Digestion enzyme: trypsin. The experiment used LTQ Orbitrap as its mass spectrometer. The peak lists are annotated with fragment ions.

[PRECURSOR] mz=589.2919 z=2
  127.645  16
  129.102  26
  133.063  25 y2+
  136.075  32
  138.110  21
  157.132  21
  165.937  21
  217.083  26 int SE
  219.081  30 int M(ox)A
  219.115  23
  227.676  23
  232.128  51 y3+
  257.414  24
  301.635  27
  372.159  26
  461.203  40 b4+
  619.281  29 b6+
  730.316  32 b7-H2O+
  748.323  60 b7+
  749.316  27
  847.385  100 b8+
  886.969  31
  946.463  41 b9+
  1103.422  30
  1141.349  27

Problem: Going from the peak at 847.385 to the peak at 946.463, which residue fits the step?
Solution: The distance between the peaks is 99.078, which fits the residue mass of valine (V), 99.068.

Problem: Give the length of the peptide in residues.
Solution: 12 amino acid residues.

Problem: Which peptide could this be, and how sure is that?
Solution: AEIM(ox)ASEVVVGG, probability 0.99

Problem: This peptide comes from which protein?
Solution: Protein WVD2-like 4 (WDL4, Q9SJ62), residues 421 to 432; number of other genes with the same peptide: 3.

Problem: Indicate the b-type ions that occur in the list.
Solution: b4, b6, b7, b8 and b9.

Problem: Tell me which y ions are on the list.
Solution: y2 and y3.

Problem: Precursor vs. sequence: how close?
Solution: The theoretical m/z is 589.2921, which gives an error of -0.3 ppm.